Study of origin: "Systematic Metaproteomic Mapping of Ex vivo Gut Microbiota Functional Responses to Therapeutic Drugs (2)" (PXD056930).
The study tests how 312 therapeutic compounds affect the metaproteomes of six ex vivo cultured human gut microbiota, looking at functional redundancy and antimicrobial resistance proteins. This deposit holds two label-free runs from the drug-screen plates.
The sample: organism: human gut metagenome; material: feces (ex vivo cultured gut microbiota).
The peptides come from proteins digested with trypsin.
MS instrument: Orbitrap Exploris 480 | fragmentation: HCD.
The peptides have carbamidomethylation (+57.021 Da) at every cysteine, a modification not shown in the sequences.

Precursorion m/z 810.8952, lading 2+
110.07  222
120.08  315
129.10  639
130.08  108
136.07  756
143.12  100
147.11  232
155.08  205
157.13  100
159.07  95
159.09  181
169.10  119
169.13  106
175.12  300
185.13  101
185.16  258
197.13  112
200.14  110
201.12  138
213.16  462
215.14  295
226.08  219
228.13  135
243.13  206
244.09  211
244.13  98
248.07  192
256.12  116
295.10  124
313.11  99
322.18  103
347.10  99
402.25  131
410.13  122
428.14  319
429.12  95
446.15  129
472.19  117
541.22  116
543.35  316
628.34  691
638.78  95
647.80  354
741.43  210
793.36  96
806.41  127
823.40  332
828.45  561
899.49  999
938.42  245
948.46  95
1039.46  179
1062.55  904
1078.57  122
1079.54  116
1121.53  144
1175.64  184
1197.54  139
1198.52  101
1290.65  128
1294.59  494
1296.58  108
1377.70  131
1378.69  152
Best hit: ENSDLYASLPEGVAR
Confidence: 0.99
Formula: C69H109N19O26 | Error: -2.0 ppm | Matched intensity: 46% | Backbone bonds with an ion: 10 of 14 | Neutral mass: 1619.776 Da | Order not shown by the fragments: E1-N2, P10-E11, G12-A14
Assigned peaks:
110.07  222 [?]
120.08  315 [?]
129.10  639 [?]
130.08  108 [?]
136.07  756 [Y immonium]
143.12  100 [?]
147.11  232 [?]
155.08  205 [?]
157.13  100 [?]
159.07  95 [int(AS)]
159.09  181 [?]
169.10  119 [?]
169.13  106 [?]
175.12  300 [y1]
185.13  101 [?]
185.16  258 [?]
197.13  112 [?]
200.14  110 [?]
201.12  138 [int(SL)]
213.16  462 [?]
215.14  295 [?]
226.08  219 [b2-H2O]
228.13  135 [int(GVA)]
243.13  206 [?]
244.09  211 [b2]
244.13  98 [?]
248.07  192 [?]
256.12  116 [?]
295.10  124 [?]
313.11  99 [b3-H2O]
322.18  103 [?]
347.10  99 [?]
402.25  131 [y4]
410.13  122 [?]
428.14  319 [b4-H2O]
429.12  95 [b4-NH3]
446.15  129 [b4]
472.19  117 [?]
541.22  116 [b5-H2O]
543.35  316 [?]
628.34  691 [y6]
638.78  95 [?]
647.80  354 [?]
741.43  210 [y7]
793.36  96 [?]
806.41  127 [?]
823.40  332 [?]
828.45  561 [y8]
899.49  999 [y9]
938.42  245 [?]
948.46  95 [?]
1039.46  179 [?]
1062.55  904 [y10]
1078.57  122 [?]
1079.54  116 [?]
1121.53  144 [?]
1175.64  184 [y11]
1197.54  139 [?]
1198.52  101 [?]
1290.65  128 [y12]
1294.59  494 [?]
1296.58  108 [?]
1377.70  131 [y13]
1378.69  152 [y13 13C]